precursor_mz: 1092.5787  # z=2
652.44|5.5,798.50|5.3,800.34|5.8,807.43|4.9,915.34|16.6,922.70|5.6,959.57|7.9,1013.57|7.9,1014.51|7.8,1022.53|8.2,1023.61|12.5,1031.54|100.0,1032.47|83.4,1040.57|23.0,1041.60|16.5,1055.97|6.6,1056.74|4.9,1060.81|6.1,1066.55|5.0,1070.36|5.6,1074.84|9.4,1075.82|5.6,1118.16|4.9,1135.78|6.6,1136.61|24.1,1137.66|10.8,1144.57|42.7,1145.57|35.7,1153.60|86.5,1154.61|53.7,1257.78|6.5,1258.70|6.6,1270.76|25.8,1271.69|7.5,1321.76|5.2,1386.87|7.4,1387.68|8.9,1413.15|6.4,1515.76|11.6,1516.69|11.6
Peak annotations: y10 1031.54; y11 +L 1144.57; y12 +I 1257.78; y13 +E 1386.87; y14 +E 1515.76; b8 798.50; b10 +EI 1040.57; b11 +L 1153.60; b13 +PA 1321.76; y10-H2O 1013.57; b7-NH3 652.44; b10-H2O 1022.53; b10-NH3 1023.61; b11-H2O 1135.78; b11-NH3 1136.61; y10 iso1 1032.47; b10 iso1 1041.60; b11-NH3 iso1 1137.66; y11 iso1 1145.57; b11 iso1 1154.61; y14 iso1 1516.69
Suggested sequence: NVTAGLIEEILPAGSIDNTTR 90%
Modified residues: none; Precursor error: -0.2 ppm; Explained intensity: 79%; Precursor neutral mass: 2183.143 Da

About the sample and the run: Digestion protease: trypsin. Data were collected with CID fragmentation on LTQ Orbitrap Velos. Fragment masses are of low resolution, good to about 0.5 m/z.